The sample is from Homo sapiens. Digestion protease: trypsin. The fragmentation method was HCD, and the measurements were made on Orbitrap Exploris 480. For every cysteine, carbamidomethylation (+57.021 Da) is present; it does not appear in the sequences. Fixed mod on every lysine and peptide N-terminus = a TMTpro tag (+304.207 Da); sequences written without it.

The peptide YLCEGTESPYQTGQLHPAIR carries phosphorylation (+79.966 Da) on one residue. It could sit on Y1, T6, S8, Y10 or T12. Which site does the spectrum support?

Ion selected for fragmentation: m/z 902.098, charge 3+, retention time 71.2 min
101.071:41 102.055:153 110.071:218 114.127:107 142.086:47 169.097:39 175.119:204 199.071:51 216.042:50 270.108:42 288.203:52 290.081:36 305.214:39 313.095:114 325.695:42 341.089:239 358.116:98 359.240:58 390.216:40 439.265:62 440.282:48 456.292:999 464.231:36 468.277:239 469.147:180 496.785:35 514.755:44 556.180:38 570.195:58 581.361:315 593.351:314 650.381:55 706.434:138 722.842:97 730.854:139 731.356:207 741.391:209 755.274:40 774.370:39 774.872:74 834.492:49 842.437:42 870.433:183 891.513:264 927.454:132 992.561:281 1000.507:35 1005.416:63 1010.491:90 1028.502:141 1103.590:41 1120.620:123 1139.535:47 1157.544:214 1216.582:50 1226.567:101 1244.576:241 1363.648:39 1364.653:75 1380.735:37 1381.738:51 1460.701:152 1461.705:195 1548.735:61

Modification at Y10 explains y12++ at 730.854, b8+ at 1244.576 and y12+ at 1460.701; modification at S8 does not. y9++ at 496.785, y9+ at 992.561 and y10+ at 1120.620 can be explained by Y10 but not by T12. ion(s): b7+ at 1157.544, b8+ at 1244.576 and y12+ at 1460.701 | fits: Y10 | does not fit: T6. Y10 carries the modification: YLCEGTESPY[Phospho]QTGQLHPAIR.

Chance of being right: 99%
Fragment ions: 456.292: y4+, 581.361: b2+, 593.351: y5+, 992.561: y9+, 891.513: y8+, 1244.576: b8+, 341.089: internal-PY[Phospho], 468.277: b1+, 110.071: imm(H), 1157.544: b7+, 741.391: b3+, 731.356: y12++ 13C, 175.119: y1+, 1461.705: y12+ 13C, 870.433: b4+, 469.147: internal-PY[Phospho]Q, 102.055: imm(E), 1460.701: y12+, 1028.502: b6+, 730.854: y12++, 706.434: y6+, 927.454: b5+, 1120.620: y10+, 313.095: internal-PY[Phospho]-CO, 1226.567: b8-H2O+, 1010.491: b6-H2O+, 439.265: y4-NH3+, 570.195: internal-PY[Phospho]QT, 359.240: y3+, 288.203: y2+, 216.042: imm(Y(ph)), 1216.582: a8+, 834.492: y7+, 440.282: a1+, 1139.535: b7-H2O+, 842.437: a4+, 101.071: imm(Q), 1103.590: y10-NH3+, 755.274: internal-PY[Phospho]QTGQ, 169.097: internal-PA, 1363.648: y11+, 305.214: tag ion, 774.370: y13++, 556.180: internal-SPY[Phospho]Q, 290.081: internal-CE, 1000.507: a6+, 496.785: y9++